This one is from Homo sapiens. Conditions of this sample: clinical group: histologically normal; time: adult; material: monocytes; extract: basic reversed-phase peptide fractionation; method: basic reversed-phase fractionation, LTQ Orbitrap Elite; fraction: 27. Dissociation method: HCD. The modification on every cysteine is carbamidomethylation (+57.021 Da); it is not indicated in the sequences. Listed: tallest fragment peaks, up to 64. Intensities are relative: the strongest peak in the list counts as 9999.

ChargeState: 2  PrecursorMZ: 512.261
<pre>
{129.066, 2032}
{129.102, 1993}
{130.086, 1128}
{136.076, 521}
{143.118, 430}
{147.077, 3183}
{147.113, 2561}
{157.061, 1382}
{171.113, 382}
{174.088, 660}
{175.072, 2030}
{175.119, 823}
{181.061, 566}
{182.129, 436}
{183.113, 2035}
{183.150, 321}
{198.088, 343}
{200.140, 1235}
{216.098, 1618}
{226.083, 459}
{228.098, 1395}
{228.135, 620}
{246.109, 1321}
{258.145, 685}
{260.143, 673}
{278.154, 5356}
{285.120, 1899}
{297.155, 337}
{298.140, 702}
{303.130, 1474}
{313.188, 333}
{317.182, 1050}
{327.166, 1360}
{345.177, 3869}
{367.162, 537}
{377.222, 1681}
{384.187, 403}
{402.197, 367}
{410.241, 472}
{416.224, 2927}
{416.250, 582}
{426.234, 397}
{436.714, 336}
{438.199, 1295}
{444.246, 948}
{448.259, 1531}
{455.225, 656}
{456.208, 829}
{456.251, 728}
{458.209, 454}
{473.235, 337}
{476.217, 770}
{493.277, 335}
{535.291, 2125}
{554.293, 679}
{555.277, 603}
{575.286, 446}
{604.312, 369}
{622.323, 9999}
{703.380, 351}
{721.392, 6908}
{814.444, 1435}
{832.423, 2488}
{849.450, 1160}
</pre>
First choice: SSQVSSAVMK (secure)
Molecular formula: C41H74N12O16S
Taxon: Homo sapiens
Measured neutral mass: 1022.507 Da
Residues whose order the peaks leave open: none
Fragment ions: 147.113 is y1 | 278.154 is y2 | 377.222 is y3 | 448.259 is y4 | 535.291 is y5 | 622.323 is y6 | 721.392 is y7 | 849.450 is y8 | 175.072 is b2 | 303.130 is b3 | 402.197 is b4 | 129.102 is y1-H2O | 130.086 is y1-NH3 | 260.143 is y2-H2O | 604.312 is y6-H2O | 703.380 is y7-H2O | 832.423 is y8-NH3 | 416.224 is y8-H2O^2 | 157.061 is b2-H2O | 285.120 is b3-H2O | 384.187 is b4-H2O | 147.077 is a2 | 143.118 is AV-CO internal | 171.113 is AV internal | 198.088 is SQ-H2O internal | 200.140 is QV-CO internal | 216.098 is SQ internal | 228.098 is SSA-H2O internal | 228.135 is QV internal | 246.109 is SSA internal | 258.145 is SAV internal | 345.177 is VSSA internal